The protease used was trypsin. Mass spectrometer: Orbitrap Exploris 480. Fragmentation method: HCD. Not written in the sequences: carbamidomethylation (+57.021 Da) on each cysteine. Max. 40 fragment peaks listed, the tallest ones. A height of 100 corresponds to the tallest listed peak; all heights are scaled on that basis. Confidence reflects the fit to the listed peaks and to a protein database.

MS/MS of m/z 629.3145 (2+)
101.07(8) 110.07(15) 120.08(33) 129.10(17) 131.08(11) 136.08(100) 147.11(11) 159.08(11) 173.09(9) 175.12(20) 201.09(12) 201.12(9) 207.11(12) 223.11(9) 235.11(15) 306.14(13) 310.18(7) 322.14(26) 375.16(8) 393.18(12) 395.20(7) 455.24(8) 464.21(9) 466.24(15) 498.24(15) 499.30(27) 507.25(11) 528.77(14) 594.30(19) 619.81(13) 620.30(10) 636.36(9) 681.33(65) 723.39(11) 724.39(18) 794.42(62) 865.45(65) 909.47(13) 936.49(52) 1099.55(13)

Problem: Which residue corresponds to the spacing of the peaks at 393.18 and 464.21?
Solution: A residue mass of 71.04, that of alanine (A), matches the observed gap of 71.03.

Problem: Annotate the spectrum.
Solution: [(175.12, "y1"), (395.20, "y3"), (466.24, "y4"), (594.30, "y5"), (681.33, "y6"), (794.42, "y7"), (865.45, "y8"), (936.49, "y9"), (1099.55, "y10"), (159.08, "b2"), (322.14, "b3"), (393.18, "b4"), (464.21, "b5"), (375.16, "b4-H2O"), (131.08, "a2"), (201.12, "int LS"), (207.11, "int AY-CO"), (235.11, "int AY"), (306.14, "int AYA"), (101.07, "immonium Q"), (136.08, "immonium Y")]

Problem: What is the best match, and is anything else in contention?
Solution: SAYAALSQAGYR (firm, 99%)

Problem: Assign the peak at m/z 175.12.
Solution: The peak at m/z 175.12 belongs to y1, i.e. the last residue (R), charge 1+.

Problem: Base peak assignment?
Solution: The peak at m/z 136.08 is assigned to immonium Y, which represents the immonium ion of tyrosine.